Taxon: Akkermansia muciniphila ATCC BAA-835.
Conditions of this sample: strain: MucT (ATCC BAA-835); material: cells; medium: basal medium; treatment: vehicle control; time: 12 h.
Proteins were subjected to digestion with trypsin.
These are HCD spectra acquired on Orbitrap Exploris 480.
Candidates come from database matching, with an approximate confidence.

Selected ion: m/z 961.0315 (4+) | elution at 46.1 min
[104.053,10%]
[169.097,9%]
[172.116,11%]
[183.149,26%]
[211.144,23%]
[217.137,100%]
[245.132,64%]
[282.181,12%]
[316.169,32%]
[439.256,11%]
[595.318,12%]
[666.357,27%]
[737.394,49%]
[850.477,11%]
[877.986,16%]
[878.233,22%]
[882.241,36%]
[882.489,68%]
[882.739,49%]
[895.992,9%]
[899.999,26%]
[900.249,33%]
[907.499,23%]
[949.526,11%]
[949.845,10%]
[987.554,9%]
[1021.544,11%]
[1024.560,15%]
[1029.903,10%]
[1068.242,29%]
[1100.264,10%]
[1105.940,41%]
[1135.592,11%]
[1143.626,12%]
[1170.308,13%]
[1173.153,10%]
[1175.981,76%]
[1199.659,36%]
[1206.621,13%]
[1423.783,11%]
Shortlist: {"MIAPIIDQLSTELAGKIKVGKVDVDANNGLAATYGVR": "90%"}
Modifications: none | Chemical formula: C169H286N46O53S | Precursor error: +3.9 ppm | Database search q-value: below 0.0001 | Protein match: Thioredoxin (Amuc_0691, B2UPZ3) | Position in protein: 35-71
Fragment ions: y5 (595.318) | y6 (666.357) | y7 (737.394) | y8 (850.477) | y9 (907.499) | y10 (1021.544) | y11 (1135.592) | y12 (1206.621) | y23++ (1173.153) | y28++ (1423.783) | y28+++ (949.526) | y30+++ (1029.903) | y31+++ (1068.242) | y32+++ (1105.940) | y33+++ (1143.626) | y34+++ (1175.981) | y34++++ (882.241) | y35+++ (1199.659) | y35++++ (899.999) | b2 (245.132) | b3 (316.169) | a2 (217.137) | int(AP) (169.097) | int(PI-CO) (183.149) | int(PI) (211.144) | int(IAP) (282.181) | int(PIID) (439.256) | imm M (104.053) | y34++++ 13C (882.489) | y34++++ 13C2 (882.739) | y35++++ 13C (900.249)